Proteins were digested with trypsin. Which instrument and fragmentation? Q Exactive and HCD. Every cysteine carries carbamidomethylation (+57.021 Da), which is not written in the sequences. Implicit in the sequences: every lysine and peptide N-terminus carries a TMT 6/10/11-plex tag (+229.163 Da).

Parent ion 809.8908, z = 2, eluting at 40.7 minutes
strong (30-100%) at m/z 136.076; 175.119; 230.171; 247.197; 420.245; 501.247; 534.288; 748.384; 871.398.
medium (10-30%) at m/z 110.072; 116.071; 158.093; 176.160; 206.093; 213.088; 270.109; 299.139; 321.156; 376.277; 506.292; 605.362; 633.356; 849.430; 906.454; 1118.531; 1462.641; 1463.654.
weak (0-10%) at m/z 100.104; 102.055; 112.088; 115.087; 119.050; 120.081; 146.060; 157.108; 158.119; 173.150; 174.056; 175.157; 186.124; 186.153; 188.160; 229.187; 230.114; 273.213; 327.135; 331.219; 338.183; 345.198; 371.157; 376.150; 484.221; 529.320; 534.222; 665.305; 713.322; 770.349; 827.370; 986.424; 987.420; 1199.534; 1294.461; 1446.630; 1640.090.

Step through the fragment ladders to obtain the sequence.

At charge 2+, a precursor m/z of 809.8908 gives a neutral mass of 1617.767 Da.

Take water plus a proton (19.018) as the start and read the y series from the C-terminus:
y1 175.119: +156.101 = R
y2 338.183: +163.064 = Y
y3 501.247: +163.064 = Y
y5 713.322: +212.075 = a gap, perhaps D + P
y6 770.349: +57.027 = G
y7 871.398: +101.049 = T
y8 986.424: +115.026 = D
y10 1199.534: +213.110 = a gap, perhaps G + R, or N + V
Delta (MH+ - last y): 419.24 = W(+3.99) with the terminal +229.16

Series: b; read from: N-terminus; start: a proton (1.007):
b1 420.245: +419.238 = W(+3.99) with the terminal +229.16
b2 534.288: +114.043 = N
b3 633.356: +99.068 = V
b4 748.384: +115.028 = D
b5 849.430: +101.046 = T
b6 906.454: +57.024 = G
b8 1118.531: +212.077 = a gap, perhaps D + P
The last b ion falls 482.23 short of MH+ minus water, which corresponds to a gap of unknown composition

From these steps alone: W(+3.99)NVDTG[212.077 Da]YYR.

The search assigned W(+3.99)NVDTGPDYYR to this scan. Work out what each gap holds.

212.077 = PD (calculated 212.080)
Total: 1617.763 Da calculated, 1617.767 Da from the precursor.

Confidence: high, 90%
Ions assigned:
| m/z | ion |
|---|---|
| 501.247 | y(3) |
| 230.171 | tag ion |
| 175.119 | y(1) |
| 136.076 | imm(Y) |
| 748.384 | b(4) |
| 871.398 | y(7) |
| 420.245 | b(1) |
| 534.288 | b(2) |
| 213.088 | int PD |
| 158.093 | y(1)-NH3 |
| 321.156 | y(2)-NH3 |
| 299.139 | int YY-CO |
| 1118.531 | b(8) |
| 605.362 | a(3) |
| 633.356 | b(3) |
| 849.430 | b(5) |
| 906.454 | b(6) |
| 270.109 | int GPD |
| 506.292 | a(2) |
| 770.349 | y(6) |
| 484.221 | y(3)-NH3 |
| 1199.534 | y(10) |
| 112.088 | imm(R-NH3) |
| 338.183 | y(2) |
| 987.420 | y(8) M+1 |
| 986.424 | y(8) |
| 157.108 | y(1)-H2O |
| 371.157 | int DTGP |
| 713.322 | y(5) |
| 327.135 | int YY |
| 376.150 | int PDY |